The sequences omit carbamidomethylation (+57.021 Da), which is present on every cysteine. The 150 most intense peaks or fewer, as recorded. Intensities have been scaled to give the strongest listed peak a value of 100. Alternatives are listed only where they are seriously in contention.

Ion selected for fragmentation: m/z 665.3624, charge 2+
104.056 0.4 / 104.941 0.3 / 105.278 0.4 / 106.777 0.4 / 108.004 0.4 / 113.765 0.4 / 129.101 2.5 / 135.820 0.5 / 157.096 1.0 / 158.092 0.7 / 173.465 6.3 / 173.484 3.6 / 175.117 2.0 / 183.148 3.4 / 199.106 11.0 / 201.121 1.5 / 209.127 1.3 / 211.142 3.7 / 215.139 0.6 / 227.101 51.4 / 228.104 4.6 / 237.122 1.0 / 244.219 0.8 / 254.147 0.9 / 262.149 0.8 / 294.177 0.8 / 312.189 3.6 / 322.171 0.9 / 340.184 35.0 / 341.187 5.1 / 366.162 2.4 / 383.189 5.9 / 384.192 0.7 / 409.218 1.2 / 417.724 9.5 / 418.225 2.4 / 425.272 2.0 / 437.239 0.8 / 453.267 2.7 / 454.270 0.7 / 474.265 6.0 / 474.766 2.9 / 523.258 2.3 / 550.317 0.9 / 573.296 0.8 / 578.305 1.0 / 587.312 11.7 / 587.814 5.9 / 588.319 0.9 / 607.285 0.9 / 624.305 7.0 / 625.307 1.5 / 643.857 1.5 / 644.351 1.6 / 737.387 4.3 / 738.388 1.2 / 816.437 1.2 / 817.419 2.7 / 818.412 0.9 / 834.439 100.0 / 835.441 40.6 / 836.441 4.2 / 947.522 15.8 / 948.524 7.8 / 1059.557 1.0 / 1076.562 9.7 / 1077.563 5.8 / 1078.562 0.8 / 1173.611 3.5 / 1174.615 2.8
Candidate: (+43.01)-LPELPITNFSR 90%
Modified residues: carbamylation on the N-terminus; Mass error: +1.0 ppm; Explained intensity: 94%; Cleavages seen: 10 of 10; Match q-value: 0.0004
Peak annotations:
| m/z | ion |
|---|---|
| 175.117 | y(1) +R |
| 262.149 | y(2) +S |
| 409.218 | y(3) +F |
| 523.258 | y(4) +N |
| 624.305 | y(5) +T |
| 737.387 | y(6) +I |
| 834.439 | y(7) +P |
| 417.724 | y(7)(2+) |
| 947.522 | y(8) +L |
| 474.265 | y(8)(2+) |
| 1076.562 | y(9) +E |
| 1173.611 | y(10) +P |
| 587.312 | y(10)(2+) |
| 157.096 | b(1) +(+43.01)-L |
| 254.147 | b(2) +P |
| 383.189 | b(3) +E |
| 158.092 | y(1)-NH3 |
| 816.437 | y(7)-H2O |
| 817.419 | y(7)-NH3 |
| 578.305 | y(10)-H2O(2+) |
| 129.101 | a(1) |
| 183.148 | int(LP-CO) |
| 199.106 | int(PE-CO) |
| 211.142 | int(LP) |
| 215.139 | int(IT) |
| 227.101 | int(PE) |
| 294.177 | int(PIT-H2O) |
| 312.189 | int(PIT) |
| 322.171 | int(PEL-H2O) |
| 340.184 | int(PEL) |
| 425.272 | int(LPIT) |
| 437.239 | int(PELP) |
| 453.267 | int(ELPI) |
| 550.317 | int(PELPI) |
| 573.296 | int(PITNF) |
| 228.104 | int(PE) 13C |
| 341.187 | int(PEL) 13C |
| 384.192 | b(3) 13C |
| 418.225 | y(7)(2+) 13C |
| 454.270 | int(ELPI) 13C |
| 474.766 | y(8)(2+) 13C |
| 587.814 | y(10)(2+) 13C |
| 588.319 | y(10)(2+) 13C2 |
| 625.307 | y(5) 13C |
| 738.388 | y(6) 13C |
| 835.441 | y(7) 13C |
| 836.441 | y(7) 13C2 |
| 948.524 | y(8) 13C |
| 1077.563 | y(9) 13C |
| 1078.562 | y(9) 13C2 |
| 1174.615 | y(10) 13C |

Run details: Sample origin: Labeo rohita. The sample: material: intestine tissue; treatment: vehicle (PBS injection); time: 48 hours post infection. The proteins underwent trypsin digestion. The peptide ions were fragmented by HCD; the mass spectrometer was Orbitrap Fusion.